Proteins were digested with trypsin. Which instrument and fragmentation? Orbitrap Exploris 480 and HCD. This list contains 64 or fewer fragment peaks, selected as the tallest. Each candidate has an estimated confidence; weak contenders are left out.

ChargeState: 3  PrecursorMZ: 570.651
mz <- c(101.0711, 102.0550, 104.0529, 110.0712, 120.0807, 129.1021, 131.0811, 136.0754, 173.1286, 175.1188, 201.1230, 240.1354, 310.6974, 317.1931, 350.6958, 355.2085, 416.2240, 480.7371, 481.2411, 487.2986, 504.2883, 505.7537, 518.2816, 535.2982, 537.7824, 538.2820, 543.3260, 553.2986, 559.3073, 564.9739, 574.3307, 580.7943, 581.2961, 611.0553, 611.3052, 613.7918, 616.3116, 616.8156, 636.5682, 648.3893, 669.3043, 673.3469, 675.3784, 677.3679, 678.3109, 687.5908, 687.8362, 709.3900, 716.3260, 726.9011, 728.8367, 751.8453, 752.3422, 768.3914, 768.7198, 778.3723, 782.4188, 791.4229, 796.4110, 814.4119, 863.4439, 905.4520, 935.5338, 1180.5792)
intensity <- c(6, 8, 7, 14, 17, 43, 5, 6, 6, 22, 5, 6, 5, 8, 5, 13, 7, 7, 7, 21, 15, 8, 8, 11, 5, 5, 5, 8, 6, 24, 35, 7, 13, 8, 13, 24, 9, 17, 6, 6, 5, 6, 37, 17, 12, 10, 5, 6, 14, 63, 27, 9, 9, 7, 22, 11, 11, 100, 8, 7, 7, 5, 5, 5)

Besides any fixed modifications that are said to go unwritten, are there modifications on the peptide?
No, there is none to report.

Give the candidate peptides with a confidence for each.
KEVFRDFLTSGLAAR (near certain)

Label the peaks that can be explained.
102.0550: Imm-E, 120.0807: Imm-F, 175.1188: y1, 240.1354: b2-H2O, 317.1931: y3, 487.2986: y5, 518.2816: b8^2, 564.9739: precursor-NH3^3, 574.3307: y6, 675.3784: y7, 677.3679: y12^2, 726.9011: y13^2, 782.4188: y14-H2O^2, 791.4229: y14^2, 905.4520: b7-NH3, 935.5338: y9

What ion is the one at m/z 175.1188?
That peak, m/z 175.1188, is y1: the last residue (R), charge 1+.

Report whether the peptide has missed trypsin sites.
n = 2; after K1 and R5.

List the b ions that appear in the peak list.
b8.